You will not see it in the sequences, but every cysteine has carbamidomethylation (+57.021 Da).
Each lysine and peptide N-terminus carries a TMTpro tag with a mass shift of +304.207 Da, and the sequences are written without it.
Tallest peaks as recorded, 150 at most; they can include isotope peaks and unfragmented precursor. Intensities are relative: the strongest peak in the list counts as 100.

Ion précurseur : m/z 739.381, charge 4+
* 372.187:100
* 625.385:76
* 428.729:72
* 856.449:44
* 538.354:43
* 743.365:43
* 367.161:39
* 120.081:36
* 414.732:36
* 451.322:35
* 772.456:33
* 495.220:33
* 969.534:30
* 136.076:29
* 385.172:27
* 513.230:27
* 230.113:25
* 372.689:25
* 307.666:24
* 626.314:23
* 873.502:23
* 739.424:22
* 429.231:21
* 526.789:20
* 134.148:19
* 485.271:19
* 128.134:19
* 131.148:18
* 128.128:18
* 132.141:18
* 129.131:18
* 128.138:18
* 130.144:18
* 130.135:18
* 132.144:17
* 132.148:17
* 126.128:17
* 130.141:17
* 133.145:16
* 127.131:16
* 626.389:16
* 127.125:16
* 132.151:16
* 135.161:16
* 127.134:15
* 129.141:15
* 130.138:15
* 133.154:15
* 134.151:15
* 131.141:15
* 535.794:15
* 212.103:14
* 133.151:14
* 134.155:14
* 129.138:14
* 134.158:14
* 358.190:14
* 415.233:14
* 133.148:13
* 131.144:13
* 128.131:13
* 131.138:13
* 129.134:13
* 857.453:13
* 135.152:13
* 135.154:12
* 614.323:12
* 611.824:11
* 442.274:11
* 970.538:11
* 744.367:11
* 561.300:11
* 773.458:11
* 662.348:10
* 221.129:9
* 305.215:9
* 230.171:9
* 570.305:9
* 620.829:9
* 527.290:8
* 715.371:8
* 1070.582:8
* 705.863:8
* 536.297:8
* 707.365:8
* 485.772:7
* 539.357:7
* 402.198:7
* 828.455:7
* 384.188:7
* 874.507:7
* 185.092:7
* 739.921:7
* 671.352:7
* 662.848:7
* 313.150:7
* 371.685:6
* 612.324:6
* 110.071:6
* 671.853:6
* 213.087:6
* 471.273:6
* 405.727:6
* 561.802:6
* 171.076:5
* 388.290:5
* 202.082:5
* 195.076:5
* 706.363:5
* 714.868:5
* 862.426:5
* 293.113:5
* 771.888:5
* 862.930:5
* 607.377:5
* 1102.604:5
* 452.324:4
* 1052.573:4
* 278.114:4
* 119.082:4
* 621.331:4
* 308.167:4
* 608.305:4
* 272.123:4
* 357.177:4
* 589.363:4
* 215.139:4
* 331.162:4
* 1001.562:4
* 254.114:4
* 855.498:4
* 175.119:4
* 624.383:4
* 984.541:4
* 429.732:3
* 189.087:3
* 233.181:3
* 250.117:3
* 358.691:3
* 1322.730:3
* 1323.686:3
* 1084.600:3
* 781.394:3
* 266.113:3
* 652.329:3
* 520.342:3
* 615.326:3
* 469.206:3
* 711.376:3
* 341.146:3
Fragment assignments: [(451.322, "y1 +K"), (538.354, "y2 +S"), (625.385, "y3 +S"), (772.456, "y4 +F"), (873.502, "y5 +T"), (1001.562, "y6 +Q"), (1102.604, "y7 +T"), (442.274, "b1 +H"), (614.323, "b3 +GD"), (307.666, "b3^2"), (743.365, "b4 +E"), (372.187, "b4^2"), (856.449, "b5 +I"), (428.729, "b5^2"), (969.534, "b6 +I"), (485.271, "b6^2"), (1070.582, "b7 +T"), (535.794, "b7^2"), (862.426, "b13^2"), (520.342, "y2-H2O"), (607.377, "y3-H2O"), (855.498, "y5-H2O"), (984.541, "y6-NH3"), (1084.600, "y7-H2O"), (1052.573, "b7-H2O"), (526.789, "b7-H2O^2"), (570.305, "b8-H2O^2"), (620.829, "b9-H2O^2"), (671.352, "b10-H2O^2"), (714.868, "b11-H2O^2"), (771.888, "b12-H2O^2"), (715.371, "a4"), (828.455, "a5"), (171.076, "int TS-H2O"), (189.087, "int TS"), (202.082, "int SN"), (212.103, "int TQ-H2O"), (215.139, "int IT"), (230.113, "int TQ"), (250.117, "int NY-CO"), (278.114, "int NY"), (293.113, "int YE"), (313.150, "int TQT-H2O"), (331.162, "int TQT"), (110.071, "immonium H"), (120.081, "immonium F"), (136.076, "immonium Y"), (305.215, "tag ion"), (126.128, "reporter ion"), (127.125, "reporter ion"), (127.131, "reporter ion"), (127.134, "reporter ion"), (128.128, "reporter ion"), (128.131, "reporter ion"), (128.134, "reporter ion"), (128.138, "reporter ion"), (129.131, "reporter ion"), (129.134, "reporter ion"), (129.138, "reporter ion"), (129.141, "reporter ion"), (130.135, "reporter ion"), (130.138, "reporter ion"), (130.141, "reporter ion"), (130.144, "reporter ion"), (131.138, "reporter ion"), (131.141, "reporter ion"), (131.144, "reporter ion"), (131.148, "reporter ion"), (132.141, "reporter ion"), (132.144, "reporter ion"), (132.148, "reporter ion"), (132.151, "reporter ion"), (133.145, "reporter ion"), (133.148, "reporter ion"), (133.151, "reporter ion"), (133.154, "reporter ion"), (134.148, "reporter ion"), (134.151, "reporter ion"), (134.155, "reporter ion"), (134.158, "reporter ion"), (135.152, "reporter ion"), (135.154, "reporter ion"), (135.161, "reporter ion"), (308.167, "b3^2+i"), (372.689, "b4^2+i"), (429.231, "b5^2+i"), (429.732, "b5^2+2i"), (452.324, "y1+i"), (485.772, "b6^2+i"), (527.290, "b7-H2O^2+i"), (536.297, "b7^2+i"), (539.357, "y2+i"), (615.326, "b3+i"), (621.331, "b9-H2O^2+i"), (626.389, "y3+i"), (671.853, "b10-H2O^2+i"), (744.367, "b4+i"), (773.458, "y4+i"), (857.453, "b5+i"), (862.930, "b13^2+i"), (874.507, "y5+i"), (970.538, "b6+i")]
Peptide candidates:
  HGDEIITSTTSNYETQTFSSK [0.99]
Formula: C115[13C]14H202N28[15N]4O46
Bonds covered: 14 of 20
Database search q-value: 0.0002
Source protein: Pre-mRNA-processing-splicing factor 8 (PRPF8, Q6P2Q9)
Measured neutral mass: 2953.495 Da

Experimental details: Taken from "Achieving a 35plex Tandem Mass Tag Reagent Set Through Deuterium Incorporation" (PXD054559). The analysed material came from Homo sapiens. Sample conditions: material: cells. Digestion enzyme: trypsin. The fragmentation method was HCD.